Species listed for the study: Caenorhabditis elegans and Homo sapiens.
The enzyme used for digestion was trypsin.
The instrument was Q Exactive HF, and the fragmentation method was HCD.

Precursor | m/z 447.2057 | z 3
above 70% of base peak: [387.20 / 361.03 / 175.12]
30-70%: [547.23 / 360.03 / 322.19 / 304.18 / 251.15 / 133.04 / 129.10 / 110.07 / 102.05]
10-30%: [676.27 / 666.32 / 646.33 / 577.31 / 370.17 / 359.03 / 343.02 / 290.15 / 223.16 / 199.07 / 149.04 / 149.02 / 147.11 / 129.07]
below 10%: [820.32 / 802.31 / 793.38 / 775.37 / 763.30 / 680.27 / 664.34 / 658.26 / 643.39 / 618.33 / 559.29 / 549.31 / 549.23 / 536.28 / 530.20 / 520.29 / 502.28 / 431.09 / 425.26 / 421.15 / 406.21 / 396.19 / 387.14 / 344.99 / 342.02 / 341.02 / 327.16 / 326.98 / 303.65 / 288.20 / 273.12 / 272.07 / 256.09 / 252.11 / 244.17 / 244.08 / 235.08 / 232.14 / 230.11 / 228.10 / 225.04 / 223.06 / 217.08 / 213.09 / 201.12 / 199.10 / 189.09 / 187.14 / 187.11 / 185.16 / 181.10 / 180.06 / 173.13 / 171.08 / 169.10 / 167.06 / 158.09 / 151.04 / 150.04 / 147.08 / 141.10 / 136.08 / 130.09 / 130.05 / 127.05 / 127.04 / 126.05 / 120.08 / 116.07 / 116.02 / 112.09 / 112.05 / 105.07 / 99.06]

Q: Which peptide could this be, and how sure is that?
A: HLAPTGSEC[Carbamidomethyl]PDR
Certainty: 0.99

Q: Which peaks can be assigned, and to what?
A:
mz,ion
102.05,immonium E
110.07,immonium H
112.09,immonium R-NH3
133.04,immonium C(cam)
141.10,int(AP-CO)
158.09,y(1)-NH3
169.10,int(AP)
175.12,y(1)
189.09,int(SE-CO)
199.07,int(SE-H2O)
213.09,int(PD)
217.08,int(SE)
223.16,a(2)
251.15,b(2)
273.12,y(2)-NH3
290.15,y(2)
304.18,b(3)-H2O
322.19,b(3)
327.16,int(APTG)
370.17,y(3)-NH3
387.20,y(3)
502.28,b(5)-H2O
520.29,b(5)
530.20,y(4)-NH3
547.23,y(4)
549.31,a(6)
559.29,b(6)-H2O
577.31,b(6)
646.33,b(7)-H2O
658.26,y(5)-H2O
664.34,b(7)
676.27,y(5)
763.30,y(6)
775.37,b(8)-H2O
793.38,b(8)
802.31,y(7)-H2O
820.32,y(7)

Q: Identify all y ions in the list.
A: y1, y2, y3, y4, y5, y6 and y7.